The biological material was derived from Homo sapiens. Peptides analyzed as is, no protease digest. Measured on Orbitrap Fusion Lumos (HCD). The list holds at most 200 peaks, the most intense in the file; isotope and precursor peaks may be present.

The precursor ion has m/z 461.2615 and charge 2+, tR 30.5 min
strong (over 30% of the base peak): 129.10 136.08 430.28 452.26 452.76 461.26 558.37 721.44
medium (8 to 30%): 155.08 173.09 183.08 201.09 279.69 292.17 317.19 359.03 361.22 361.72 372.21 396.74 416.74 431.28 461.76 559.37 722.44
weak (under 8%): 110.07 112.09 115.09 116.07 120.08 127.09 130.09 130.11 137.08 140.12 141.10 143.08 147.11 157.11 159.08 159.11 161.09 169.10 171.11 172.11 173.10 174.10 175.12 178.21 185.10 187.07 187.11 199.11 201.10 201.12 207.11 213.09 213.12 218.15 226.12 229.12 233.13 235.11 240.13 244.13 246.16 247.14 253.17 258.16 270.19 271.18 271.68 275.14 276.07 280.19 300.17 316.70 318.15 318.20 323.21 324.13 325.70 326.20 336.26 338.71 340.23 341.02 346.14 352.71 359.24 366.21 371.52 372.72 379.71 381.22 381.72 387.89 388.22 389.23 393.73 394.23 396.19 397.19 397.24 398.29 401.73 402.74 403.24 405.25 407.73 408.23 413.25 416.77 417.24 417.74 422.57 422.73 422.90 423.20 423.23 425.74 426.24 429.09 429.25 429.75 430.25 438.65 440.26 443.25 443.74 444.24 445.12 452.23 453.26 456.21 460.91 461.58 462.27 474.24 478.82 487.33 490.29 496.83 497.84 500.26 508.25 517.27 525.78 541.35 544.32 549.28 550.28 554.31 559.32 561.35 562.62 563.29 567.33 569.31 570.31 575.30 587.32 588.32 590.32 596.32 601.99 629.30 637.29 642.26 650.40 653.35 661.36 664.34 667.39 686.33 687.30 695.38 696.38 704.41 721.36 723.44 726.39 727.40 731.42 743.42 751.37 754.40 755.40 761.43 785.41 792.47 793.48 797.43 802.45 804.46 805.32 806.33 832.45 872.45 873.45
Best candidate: EAYKLRAA - 99%
Mods: none
Molecular formula: C41H68N12O12
Monoisotopic mass: 920.5080 Da
Precursor mass error: +0.5 ppm
Matched intensity: 74%
Cleavages seen: 7 of 7
Protein: Peroxisomal acyl-coenzyme A oxidase 1 (ACOX1, Q15067)
Neutral mass: 920.508 Da
Order not shown by the fragments: none
Labelled peaks: precursor-H2O++ (452.26) | y4 (430.28) | y5 (558.37) | y6 (721.44) | precursor++ (461.26) | precursor-H2O++ M+1 (452.76) | imm Y (136.08) | y6++ (361.22) | a2 (173.09) | y3 (317.19) | precursor++ M+1 (461.76) | y7++ (396.74) | y6 M+1 (722.44) | b7++ (416.74) | y5 M+1 (559.37) | b2 (201.09) | y4 M+1 (431.28) | y6++ M+1 (361.72) | b6-H2O++ (372.21) | int. YK (292.17) | y5++ (279.69) | b2-H2O (183.08) | y5-NH3++ (271.18) | y7++ M+1 (397.24) | y7 (792.47) | int. AY-CO (207.11) | b7++ M+1 (417.24) | b5-H2O (587.32) | b6++ (381.22) | precursor-H2O++ M+2 (453.26) | b6-H2O++ M+1 (372.72) | y5-NH3 (541.35) | y5++ M+1 (280.19) | b7-H2O++ (407.73) | y2 (161.09) | y6-NH3++ (352.71) | y6-NH3 (704.41) | imm Y M+1 (137.08) | y7 M+1 (793.48) | int. KLR (398.29) | y7-NH3++ (388.22) | b4-H2O (474.24) | b5-H2O M+1 (588.32) | b3-H2O (346.14) | y3 M+1 (318.20) | y5-NH3++ M+1 (271.68) | y3-NH3 (300.17) | a2 M+1 (174.10) | int. YKLR (561.35) | b7-H2O++ M+1 (408.23) | int. AY (235.11) | b6++ M+1 (381.72) | y6 M+2 (723.44) | b6-H2O (743.42) | imm R-NH3 (112.09) | int. LR (270.19) | b6 (761.43) | y4-NH3 (413.25) | y2-H2O (143.08) | b7++ M+2 (417.74)